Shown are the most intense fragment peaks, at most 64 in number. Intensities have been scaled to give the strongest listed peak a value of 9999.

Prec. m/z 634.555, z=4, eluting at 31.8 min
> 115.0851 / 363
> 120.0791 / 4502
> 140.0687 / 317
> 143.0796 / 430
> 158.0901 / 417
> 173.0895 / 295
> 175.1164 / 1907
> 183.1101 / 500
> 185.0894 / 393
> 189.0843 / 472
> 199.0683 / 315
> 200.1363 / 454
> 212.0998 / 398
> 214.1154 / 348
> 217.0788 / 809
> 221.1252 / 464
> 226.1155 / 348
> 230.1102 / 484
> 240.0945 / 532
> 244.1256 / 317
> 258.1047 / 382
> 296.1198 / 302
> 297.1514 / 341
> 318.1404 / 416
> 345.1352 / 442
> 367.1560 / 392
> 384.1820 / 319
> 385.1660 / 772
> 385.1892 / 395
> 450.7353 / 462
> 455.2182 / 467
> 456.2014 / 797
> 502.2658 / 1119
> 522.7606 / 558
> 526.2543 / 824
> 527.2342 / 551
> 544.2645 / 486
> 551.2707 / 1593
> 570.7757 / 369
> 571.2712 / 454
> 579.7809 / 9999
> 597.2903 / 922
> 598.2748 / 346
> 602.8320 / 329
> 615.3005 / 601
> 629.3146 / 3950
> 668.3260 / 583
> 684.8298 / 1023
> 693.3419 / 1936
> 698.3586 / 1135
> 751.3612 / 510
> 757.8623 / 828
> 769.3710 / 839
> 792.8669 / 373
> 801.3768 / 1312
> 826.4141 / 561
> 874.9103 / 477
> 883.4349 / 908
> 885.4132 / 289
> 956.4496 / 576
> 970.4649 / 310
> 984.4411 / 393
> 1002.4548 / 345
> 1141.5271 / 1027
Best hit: QTTAAAAATFSEQVGGGSGGAGRGGAAAR, very high, 99%
Modifications: none; Molecular formula: C102H167N37O39; Calculated monoisotopic mass: 2534.2222 Da; Intensity explained: 88%; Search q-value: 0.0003; Protein's organism: Mus musculus; Observed mass: 2534.191 Da; Stretches of unproven order: Q1-T2, T3-A6, A8-T9, G17-S18, G19-R23, G24-A28
Ion assignments: [(115.0851, "internal-AA-CO"), (120.0791, "imm F"), (143.0796, "internal-AA"), (158.0901, "y1-NH3"), (173.0895, "internal-TA"), (175.1164, "y1"), (189.0843, "internal-SE-CO"), (199.0683, "internal-SE-H2O"), (212.0998, "b2-H2O"), (214.1154, "internal-AAA"), (217.0788, "internal-SE"), (226.1155, "internal-TAA-H2O"), (230.1102, "b2"), (240.0945, "internal-EQ-H2O"), (244.1256, "internal-TAA"), (258.1047, "internal-EQ"), (345.1352, "internal-SEQ"), (384.1820, "b4-H2O"), (385.1660, "b4-NH3"), (450.7353, "y11++"), (455.2182, "b5-H2O"), (456.2014, "b5-NH3"), (502.2658, "y6"), (522.7606, "y13++"), (526.2543, "b6-H2O"), (527.2342, "b6-NH3"), (544.2645, "b6"), (551.2707, "y14++"), (570.7757, "y15-H2O++"), (571.2712, "y15-NH3++"), (579.7809, "y15++"), (597.2903, "b7-H2O"), (598.2748, "b7-NH3"), (615.3005, "b7"), (629.3146, "y16++"), (668.3260, "b8-H2O"), (684.8298, "y17-NH3++"), (693.3419, "y17++"), (698.3586, "y8-NH3"), (757.8623, "y18++"), (769.3710, "y27+++"), (792.8669, "y19-NH3++"), (801.3768, "y19++"), (826.4141, "y10-NH3"), (874.9103, "y20++"), (883.4349, "y11-NH3"), (970.4649, "y12-NH3"), (1141.5271, "y15-NH3")]

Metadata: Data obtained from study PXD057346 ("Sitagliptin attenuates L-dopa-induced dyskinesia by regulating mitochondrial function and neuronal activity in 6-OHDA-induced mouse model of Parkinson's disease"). Sample origin: Mus musculus. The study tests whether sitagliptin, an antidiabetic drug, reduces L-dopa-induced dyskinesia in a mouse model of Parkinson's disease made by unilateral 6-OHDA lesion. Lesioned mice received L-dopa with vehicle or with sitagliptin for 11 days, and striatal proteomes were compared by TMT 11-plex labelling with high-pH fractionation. The proteins underwent trypsin digestion. The mass spectrometer used was Orbitrap Exploris 240, with HCD as the fragmentation method.